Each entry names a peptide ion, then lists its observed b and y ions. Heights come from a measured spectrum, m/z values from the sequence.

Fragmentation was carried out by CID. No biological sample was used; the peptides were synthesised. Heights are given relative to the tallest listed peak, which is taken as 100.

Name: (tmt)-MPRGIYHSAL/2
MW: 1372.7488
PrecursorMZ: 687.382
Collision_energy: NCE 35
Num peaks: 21
361.211 15 b1
392.739 2 b5^2
427.230 6 y4
458.263 3 b2
458.754 2 y8^2
474.270 5 b6^2
507.280 2 y9^2
542.800 67 b7^2
586.316 56 b8^2
590.293 6 y5
614.365 8 b3
621.834 100 b9^2
671.386 9 b4
703.377 2 y6
760.399 4 y7
784.470 7 b5
916.500 3 y8
947.533 15 b6
1013.553 39 y9
1084.592 6 b7
1171.624 1 b8

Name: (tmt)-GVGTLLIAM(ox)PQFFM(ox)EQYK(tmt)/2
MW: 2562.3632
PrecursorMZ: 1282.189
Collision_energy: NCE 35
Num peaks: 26
376.276 9 y1
539.339 9 y2
544.329 18 b4
657.413 41 b5
667.398 14 y3
770.497 77 b6
796.440 9 y4
883.581 100 b7
943.476 9 y5
953.986 9 y13^2
954.619 86 b8
1010.528 5 y14^2
1061.052 9 y15^2
1089.562 5 y16^2
1090.544 14 y6
1101.654 82 b9
1198.707 5 b10
1237.612 27 y7
1462.724 77 y9
1473.834 5 b12
1609.759 14 y10
1620.902 5 b13
1680.796 23 y11
1793.880 9 y12
1896.980 5 b15
1906.964 5 y13

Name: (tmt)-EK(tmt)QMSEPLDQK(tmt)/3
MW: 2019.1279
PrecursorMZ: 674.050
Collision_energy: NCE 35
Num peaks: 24
359.213 5 b1
366.726 2 y4^2
376.276 15 y1
422.768 3 b3^2
488.289 12 b4^2
504.334 25 y2
523.290 4 y7^2
531.805 9 b5^2
596.326 51 b6^2
619.361 20 y3
644.852 17 b7^2
652.840 100 y9^2
701.394 5 b8^2
732.445 3 y4
758.908 39 b9^2
822.937 8 b10^2
829.498 25 y5
831.468 12 y10^2
844.529 4 b3
958.541 10 y6
975.570 1 b4
1045.573 3 y7
1062.602 4 b5
1191.644 24 b6

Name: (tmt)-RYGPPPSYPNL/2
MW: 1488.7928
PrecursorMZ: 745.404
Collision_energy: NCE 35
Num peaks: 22
246.145 1 y2
343.198 19 y3
386.271 6 b1
400.734 4 b5^2
449.261 3 b6^2
492.777 9 b7^2
506.261 6 y4
549.335 3 b2
574.309 15 b8^2
593.293 2 y5
606.356 11 b3
622.835 14 b9^2
679.856 100 b10^2
690.346 6 y6
703.409 8 b4
787.398 6 y7
800.462 4 b5
884.451 11 y8
941.473 4 y9
984.546 10 b7
1104.536 2 y10
1147.610 42 b8

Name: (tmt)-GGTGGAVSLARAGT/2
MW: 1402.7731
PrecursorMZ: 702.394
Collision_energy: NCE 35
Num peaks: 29
248.124 4 y3
287.192 10 b1
338.193 1 y7^2
344.213 3 b2
387.727 13 y8^2
404.225 1 y4
445.261 15 b3
475.262 12 y5
502.282 21 b4
530.791 8 y12^2
559.304 29 b5
578.835 25 b11^2
588.346 19 y6
614.354 10 b12^2
630.341 100 b6
642.865 5 b13^2
675.378 70 y7
729.409 85 b7
774.447 27 y8
816.441 60 b8
845.484 12 y9
902.505 25 y10
929.525 34 b9
959.527 33 y11
1000.562 2 b10
1060.575 4 y12
1117.596 3 y13
1156.664 7 b11
1227.701 3 b12

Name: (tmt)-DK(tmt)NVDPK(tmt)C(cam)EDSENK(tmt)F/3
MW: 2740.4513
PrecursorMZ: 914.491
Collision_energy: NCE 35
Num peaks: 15
515.800 7 b5^2
637.387 3 y3
742.956 2 b7^2
807.914 1 y9^2
816.498 2 b3
853.462 16 y5
856.440 100 y10^2
887.492 3 b9^2
945.006 19 b10^2
968.489 2 y6
1030.593 74 b5
1053.043 2 b12^2
1199.138 2 y14^2
1257.562 2 y8
1711.873 4 y10

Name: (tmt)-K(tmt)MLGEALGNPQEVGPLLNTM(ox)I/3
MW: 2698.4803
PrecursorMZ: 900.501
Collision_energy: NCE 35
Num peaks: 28
279.137 1 y2
380.185 2 y3
494.228 4 y4
509.312 2 b5^2
544.831 3 b6^2
587.428 1 b1
601.373 5 b7^2
607.312 3 y5
629.883 3 b8^2
686.905 24 b9^2
735.431 1 b10^2
799.460 12 b11^2
817.449 8 y7
863.982 32 b12^2
874.470 45 y8
888.574 2 b4
913.516 100 b13^2
942.027 30 b14^2
973.539 8 y9
1017.617 3 b5
1047.095 28 b16^2
1102.581 4 y10
1103.637 49 b17^2
1160.659 20 b18^2
1201.738 2 b7
1211.182 6 b19^2
1327.693 6 y12
1372.802 5 b9

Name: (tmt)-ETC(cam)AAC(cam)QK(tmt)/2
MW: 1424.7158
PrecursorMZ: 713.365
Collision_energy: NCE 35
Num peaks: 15
359.213 26 b1
376.276 17 y1
460.260 20 b2
504.334 16 y2
534.262 3 y7^2
620.291 29 b3
664.365 57 y3
691.328 100 b4
735.402 41 y4
762.365 13 b5
806.439 32 y5
922.396 10 b6
966.470 16 y6
1050.455 21 b7
1067.518 39 y7

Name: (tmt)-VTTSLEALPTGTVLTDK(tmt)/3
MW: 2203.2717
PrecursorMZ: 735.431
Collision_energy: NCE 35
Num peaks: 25
329.239 3 b1
376.276 29 y1
402.755 1 y5^2
453.279 1 y6^2
491.303 46 y2
531.334 2 b3
532.313 2 y8^2
580.840 46 y9^2
592.350 56 y3
618.366 8 b4
637.382 6 y10^2
672.900 3 y11^2
705.434 100 y4
793.964 3 y13^2
804.503 8 y5
837.480 3 y14^2
860.493 18 b6
888.004 2 y15^2
905.551 3 y6
931.530 28 b7
962.572 3 y7
1044.614 94 b8
1063.620 2 y8
1141.667 1 b9
1160.672 17 y9

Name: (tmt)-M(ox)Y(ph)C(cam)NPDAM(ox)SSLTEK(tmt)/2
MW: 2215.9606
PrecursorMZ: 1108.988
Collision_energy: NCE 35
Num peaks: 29
376.276 50 y1
377.206 11 b1
505.318 28 y2
520.778 2 y7^2
556.297 5 y8^2
606.366 48 y3
620.235 11 b2
662.337 1 y10^2
719.450 26 y4
780.266 15 b3
799.374 7 y12^2
806.482 41 y5
893.514 50 y6
894.309 100 b4
920.888 16 y13^2
991.362 26 b5
1040.550 30 y7
1111.587 30 y8
1177.426 14 b7
1226.614 6 y9
1323.666 67 y10
1324.461 46 b8
1411.493 6 b9
1437.709 14 y11
1597.740 5 y12
1611.609 3 b11
1712.657 1 b12
1840.770 4 y13
1841.699 22 b13